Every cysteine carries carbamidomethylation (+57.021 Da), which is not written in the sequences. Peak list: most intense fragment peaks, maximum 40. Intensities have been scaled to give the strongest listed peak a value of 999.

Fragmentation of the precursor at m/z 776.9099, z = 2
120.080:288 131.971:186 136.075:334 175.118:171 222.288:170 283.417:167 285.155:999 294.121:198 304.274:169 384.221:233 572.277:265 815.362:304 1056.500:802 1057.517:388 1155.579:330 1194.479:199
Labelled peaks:
immonium F: 120.080
immonium Y: 136.075
y1: 175.118
b3: 285.155
internal GNLV: 384.221
y4: 572.277
y6: 815.362
y8: 1056.500
y9: 1155.579
Top candidate: IGNLVIQNESYFR
Estimated probability: 0.99
Modified residues: none
Calculated mass: 1551.8045 Da
Explained intensity: 72%
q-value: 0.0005
From protein: deoxyhypusine synthase (H312_00221, A0A059F4J2)
Residues: 135-147
Stretches of unproven order: I1-N3, I6-Q7, N8-E9, S10-F12

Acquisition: Organism of origin: Anncaliia algerae. Spores germinated 2 h at 20 °C; polar tubes sonicated and purified by centrifugation; proteins extracted (total SDS/DTT, SDS, or sequential SDS then DTT), trypsin digested; nano-LC C18, Q Exactive HF-X, data-dependent acquisition, Mascot search. Experimental condition: material: purified polar tubes from germinated spores; extract: sequential extract: 2.5% SDS, then 2.5% SDS with 100 mM DTT. Enzyme: trypsin. The fragments were produced by HCD.